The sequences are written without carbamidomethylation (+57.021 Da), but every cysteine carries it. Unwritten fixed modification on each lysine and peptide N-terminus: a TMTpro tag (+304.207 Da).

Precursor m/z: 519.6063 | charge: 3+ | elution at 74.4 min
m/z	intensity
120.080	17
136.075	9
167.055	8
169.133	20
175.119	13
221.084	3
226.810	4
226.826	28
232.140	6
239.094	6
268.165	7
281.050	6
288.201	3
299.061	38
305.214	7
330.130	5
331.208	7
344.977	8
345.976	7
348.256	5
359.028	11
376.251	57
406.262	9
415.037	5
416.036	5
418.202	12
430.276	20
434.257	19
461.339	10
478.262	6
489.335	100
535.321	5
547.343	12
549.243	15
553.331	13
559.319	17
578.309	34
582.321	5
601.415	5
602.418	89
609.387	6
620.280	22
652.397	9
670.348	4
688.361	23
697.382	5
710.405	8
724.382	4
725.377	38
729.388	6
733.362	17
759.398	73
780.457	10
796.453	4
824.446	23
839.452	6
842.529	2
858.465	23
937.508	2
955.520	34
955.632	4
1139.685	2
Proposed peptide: ASDFVLAMGQ(deam)GR
Posterior probability: 98%
Close rivals: none in contention
Molecular formula: C61[13C]7H110N16[15N]2O21S; Calculated monoisotopic mass: 1555.7989 Da; Error: -1.2 ppm; Bonds covered: 9 of 11; Observed mass: 1555.797 Da
Identified fragments:
120.080	17	imm. F
136.075	9	n/a
167.055	8	n/a
169.133	20	n/a
175.119	13	y1
221.084	3	n/a
226.810	4	n/a
226.826	28	n/a
232.140	6	y2
239.094	6	n/a
268.165	7	n/a
281.050	6	n/a
288.201	3	n/a
299.061	38	n/a
305.214	7	tag ion
330.130	5	n/a
331.208	7	n/a
344.977	8	n/a
345.976	7	n/a
348.256	5	a1
359.028	11	n/a
376.251	57	b1
406.262	9	n/a
415.037	5	n/a
416.036	5	n/a
418.202	12	y4
430.276	20	n/a
434.257	19	n/a
461.339	10	n/a
478.262	6	n/a
489.335	100	n/a
535.321	5	n/a
547.343	12	n/a
549.243	15	y5
553.331	13	n/a
559.319	17	n/a
578.309	34	b3
582.321	5	n/a
601.415	5	n/a
602.418	89	n/a
609.387	6	n/a
620.280	22	y6
652.397	9	n/a
670.348	4	n/a
688.361	23	n/a
697.382	5	a4
710.405	8	n/a
724.382	4	n/a
725.377	38	b4
729.388	6	n/a
733.362	17	y7
759.398	73	n/a
780.457	10	n/a
796.453	4	a5
824.446	23	b5
839.452	6	n/a
842.529	2	n/a
858.465	23	n/a
937.508	2	n/a
955.520	34	n/a
955.632	4	n/a
1139.685	2	n/a

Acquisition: For digestion, trypsin was used. The peptides were measured on Orbitrap Fusion Lumos.